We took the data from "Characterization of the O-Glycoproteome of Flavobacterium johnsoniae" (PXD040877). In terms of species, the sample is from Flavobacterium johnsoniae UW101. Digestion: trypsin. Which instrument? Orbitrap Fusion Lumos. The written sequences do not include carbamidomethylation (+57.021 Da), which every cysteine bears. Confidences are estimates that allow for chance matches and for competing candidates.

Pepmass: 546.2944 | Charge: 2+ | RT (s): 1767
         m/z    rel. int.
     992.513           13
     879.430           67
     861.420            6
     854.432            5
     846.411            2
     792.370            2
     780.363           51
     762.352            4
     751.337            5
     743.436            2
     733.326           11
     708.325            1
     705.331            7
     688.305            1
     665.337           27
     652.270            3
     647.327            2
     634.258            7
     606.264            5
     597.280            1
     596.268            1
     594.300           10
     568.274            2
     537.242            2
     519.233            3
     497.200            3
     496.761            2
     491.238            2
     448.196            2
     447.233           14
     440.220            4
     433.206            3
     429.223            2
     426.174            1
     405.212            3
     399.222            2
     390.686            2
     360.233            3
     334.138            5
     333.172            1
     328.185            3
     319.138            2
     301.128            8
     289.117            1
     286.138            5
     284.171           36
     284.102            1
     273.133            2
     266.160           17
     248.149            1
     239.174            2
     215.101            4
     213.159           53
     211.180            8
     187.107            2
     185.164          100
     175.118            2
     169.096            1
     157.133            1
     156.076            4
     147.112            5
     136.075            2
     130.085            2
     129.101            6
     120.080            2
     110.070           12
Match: VLVDAFYHK
Conf.: very strong, 99%
Could also be: n/a
Calculated mass: 1090.5811 Da; Precursor mass error: -6.3 ppm; Share of listed intensity explained: 84%; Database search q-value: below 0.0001; Source protein: Hemoglobin (Fjoh_4054, A5FCK0); Organism: Flavobacterium johnsoniae; Precursor neutral mass: 1090.574 Da; Order taken from the database: none
Labelled peaks: 110.070 immonium H | 120.080 immonium F | 129.101 y1-H2O | 130.085 y1-NH3 | 136.075 immonium Y | 147.112 y1 | 185.164 a2 | 187.107 internal-VD-CO | 213.159 b2 | 215.101 internal-VD | 266.160 y2-H2O | 273.133 internal-YH-CO | 284.171 y2 | 286.138 internal-VDA | 301.128 internal-YH | 328.185 internal-LVD | 333.172 y5++ | 334.138 internal-DAF | 390.686 y6++ | 399.222 internal-LVDA | 429.223 y3-H2O | 433.206 internal-VDAF | 440.220 y7++ | 447.233 y3 | 448.196 internal-FYH | 496.761 y8++ | 497.200 internal-DAFY | 519.233 internal-AFYH | 594.300 y4 | 665.337 y5 | 762.352 y6-H2O | 780.363 y6 | 861.420 y7-H2O | 879.430 y7 | 992.513 y8